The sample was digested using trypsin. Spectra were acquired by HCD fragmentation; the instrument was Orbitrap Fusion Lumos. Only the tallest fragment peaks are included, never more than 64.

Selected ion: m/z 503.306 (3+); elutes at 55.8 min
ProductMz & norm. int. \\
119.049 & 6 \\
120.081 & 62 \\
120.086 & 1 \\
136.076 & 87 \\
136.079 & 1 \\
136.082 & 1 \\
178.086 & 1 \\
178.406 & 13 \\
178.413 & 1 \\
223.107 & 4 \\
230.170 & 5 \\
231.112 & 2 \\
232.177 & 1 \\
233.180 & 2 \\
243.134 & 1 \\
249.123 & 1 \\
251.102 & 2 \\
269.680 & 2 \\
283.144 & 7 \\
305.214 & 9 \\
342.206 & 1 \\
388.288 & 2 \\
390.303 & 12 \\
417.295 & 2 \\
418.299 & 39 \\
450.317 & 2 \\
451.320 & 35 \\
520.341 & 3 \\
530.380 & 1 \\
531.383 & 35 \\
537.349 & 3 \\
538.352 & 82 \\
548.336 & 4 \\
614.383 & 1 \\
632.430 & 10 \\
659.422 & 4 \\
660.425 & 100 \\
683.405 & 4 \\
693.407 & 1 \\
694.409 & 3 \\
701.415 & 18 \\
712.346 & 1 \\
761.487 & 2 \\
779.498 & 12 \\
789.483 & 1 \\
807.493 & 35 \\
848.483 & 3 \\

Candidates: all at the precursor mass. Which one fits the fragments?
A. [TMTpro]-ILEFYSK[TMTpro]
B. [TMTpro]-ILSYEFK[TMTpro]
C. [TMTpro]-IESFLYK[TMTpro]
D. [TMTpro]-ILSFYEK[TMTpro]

Best fit: A

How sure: 0.99
Matched peaks: 660.43 [b(3)], 136.08 [imm. Y], 538.35 [y(2)], 120.08 [imm. F], 418.30 [b(1)], 807.49 [b(4)], 531.38 [b(2)], 451.32 [y(1)], 701.42 [y(3)], 779.50 [a(4)], 390.30 [a(1)], 632.43 [a(3)], 305.21 [whole tag], 683.41 [y(3)-H2O], 223.11 [int YS-CO], 520.34 [y(2)-H2O], 848.48 [y(4)], 269.68 [y(2) 2+], 251.10 [int YS], 243.13 [int LE], 789.48 [b(4)-H2O], 342.21 [y(3)-H2O 2+]